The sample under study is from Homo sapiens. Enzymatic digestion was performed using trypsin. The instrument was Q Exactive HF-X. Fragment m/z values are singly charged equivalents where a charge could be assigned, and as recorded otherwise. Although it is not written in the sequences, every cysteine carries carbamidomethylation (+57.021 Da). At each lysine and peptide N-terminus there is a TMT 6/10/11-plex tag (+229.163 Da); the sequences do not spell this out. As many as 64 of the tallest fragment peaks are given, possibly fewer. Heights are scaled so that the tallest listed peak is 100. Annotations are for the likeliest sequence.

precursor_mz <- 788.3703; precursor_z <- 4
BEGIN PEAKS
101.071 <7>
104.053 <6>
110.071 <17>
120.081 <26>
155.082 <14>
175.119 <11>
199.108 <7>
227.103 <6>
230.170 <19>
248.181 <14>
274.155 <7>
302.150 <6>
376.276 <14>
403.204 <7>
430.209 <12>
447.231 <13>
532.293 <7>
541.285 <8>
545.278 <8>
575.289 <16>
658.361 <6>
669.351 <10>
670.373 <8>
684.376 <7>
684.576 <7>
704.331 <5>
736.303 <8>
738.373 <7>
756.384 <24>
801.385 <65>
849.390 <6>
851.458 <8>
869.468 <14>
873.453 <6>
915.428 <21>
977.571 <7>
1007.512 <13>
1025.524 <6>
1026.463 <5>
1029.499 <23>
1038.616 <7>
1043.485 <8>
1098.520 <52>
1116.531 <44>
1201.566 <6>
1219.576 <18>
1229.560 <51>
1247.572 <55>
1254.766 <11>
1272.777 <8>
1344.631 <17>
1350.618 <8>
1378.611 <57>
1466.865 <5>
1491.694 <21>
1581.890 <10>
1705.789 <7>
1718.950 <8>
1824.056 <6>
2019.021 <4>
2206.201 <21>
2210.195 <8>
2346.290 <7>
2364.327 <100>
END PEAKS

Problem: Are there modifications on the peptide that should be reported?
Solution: No.

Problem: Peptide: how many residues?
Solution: A total of 27 residues.

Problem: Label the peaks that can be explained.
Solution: 101.071 (imm Q), 104.053 (imm M), 110.071 (imm H), 120.081 (imm F), 155.082 (internal-PG), 175.119 (y1), 199.108 (internal-TP), 227.103 (internal-PE), 230.170 (tag ion), 302.150 (internal-PGF), 430.209 (y5-NH3), 447.231 (y5), 532.293 (b3), 575.289 (y6), 669.351 (b4), 704.331 (y7), 738.373 (b5-H2O), 756.384 (b5), 801.385 (y8), 851.458 (b6-H2O), 869.468 (b6), 915.428 (y9), 1026.463 (y10-NH3), 1029.499 (b7), 1043.485 (y10), 1098.520 (b8-H2O), 1116.531 (b8), 1219.576 (a9), 1229.560 (b9-H2O), 1247.572 (b9), 1344.631 (y13), 1350.618 (a10), 1378.611 (b10), 1491.694 (b11), 1705.789 (b13)

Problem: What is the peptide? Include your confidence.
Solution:
  SSQHSLCSMMIVDTPGFQNPEQGGSAR, 99%

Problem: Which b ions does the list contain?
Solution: b3, b4, b5, b6, b7, b8, b9, b10, b11 and b13.

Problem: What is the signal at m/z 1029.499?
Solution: That's b7 at m/z 1029.499, in other words the first 7 residues (SSQHSLC), charge 1+.